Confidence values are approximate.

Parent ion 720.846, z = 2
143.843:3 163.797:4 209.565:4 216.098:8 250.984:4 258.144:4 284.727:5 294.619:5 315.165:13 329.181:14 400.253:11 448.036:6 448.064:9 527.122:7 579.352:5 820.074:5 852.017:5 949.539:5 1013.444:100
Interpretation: LSGAVPSSSTYDEK (confidence 60%)
Observed mass: 1439.677 Da
Assignments: 1013.444 y9; 258.144 b3; 329.181 b4; 216.098 SGA internal; 315.165 SGAV internal

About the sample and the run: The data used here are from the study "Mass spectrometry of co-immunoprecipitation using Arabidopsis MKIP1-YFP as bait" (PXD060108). The sample was prepared from Arabidopsis thaliana. Sample conditions: strain: Col-0; extract: anti-YFP co-immunoprecipitate. Proteolytic enzyme: trypsin. Acquired on Q Exactive. The peak lists were processed by MaxQuant, which moves fragments of known charge to their 1+ m/z.